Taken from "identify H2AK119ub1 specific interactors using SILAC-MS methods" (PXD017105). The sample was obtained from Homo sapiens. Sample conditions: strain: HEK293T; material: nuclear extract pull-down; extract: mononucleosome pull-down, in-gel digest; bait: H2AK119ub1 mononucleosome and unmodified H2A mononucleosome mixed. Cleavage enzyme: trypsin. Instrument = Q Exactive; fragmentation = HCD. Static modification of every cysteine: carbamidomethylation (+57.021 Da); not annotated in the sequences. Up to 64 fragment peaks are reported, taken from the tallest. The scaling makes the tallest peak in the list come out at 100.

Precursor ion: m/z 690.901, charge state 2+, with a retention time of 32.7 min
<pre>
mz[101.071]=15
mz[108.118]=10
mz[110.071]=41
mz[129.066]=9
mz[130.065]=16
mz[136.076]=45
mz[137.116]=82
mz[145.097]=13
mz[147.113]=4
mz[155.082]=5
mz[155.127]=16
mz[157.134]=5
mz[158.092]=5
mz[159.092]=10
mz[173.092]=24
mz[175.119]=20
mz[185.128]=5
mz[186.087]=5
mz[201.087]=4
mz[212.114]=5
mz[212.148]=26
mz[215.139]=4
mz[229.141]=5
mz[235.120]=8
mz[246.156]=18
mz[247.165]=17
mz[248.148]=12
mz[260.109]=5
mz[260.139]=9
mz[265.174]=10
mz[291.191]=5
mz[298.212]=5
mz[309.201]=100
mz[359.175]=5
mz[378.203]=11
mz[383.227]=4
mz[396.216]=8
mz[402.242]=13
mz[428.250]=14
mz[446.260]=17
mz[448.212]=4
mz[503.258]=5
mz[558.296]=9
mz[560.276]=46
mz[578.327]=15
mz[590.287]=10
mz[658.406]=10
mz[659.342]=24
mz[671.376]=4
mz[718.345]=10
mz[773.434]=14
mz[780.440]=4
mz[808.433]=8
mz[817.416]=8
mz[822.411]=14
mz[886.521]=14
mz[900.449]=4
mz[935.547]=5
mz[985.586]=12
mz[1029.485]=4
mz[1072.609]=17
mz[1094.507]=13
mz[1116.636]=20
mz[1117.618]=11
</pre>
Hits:
#1 K(+8.01)QMVIDVLHPGK(+8.01) (prob. 0.99)
Chemical formula: C49[13C]12H105N13[15N]4O16S
Calculated monoisotopic mass: 1379.7930 Da
Bonds covered: 9 of 11
Order taken from the database: K1-Q2, V7-L8
Identified fragments: y3 = 309.201; y1-H2O = 137.116; imm H = 110.071; y2 = 212.148; y10 = 1116.636; b2-H2O = 247.165; b9 = 1072.609; y4 = 446.260; y1 = 155.127; imm Q = 101.071; y8 = 886.521; y7 = 773.434; y4-H2O = 428.250; b2-NH3 = 248.148; y9 = 985.586; b3-H2O = 378.203; b2 = 265.174; y6 = 658.406; b3 = 396.216; y3-H2O = 291.191; int(QMV) = 359.175; b8 = 935.547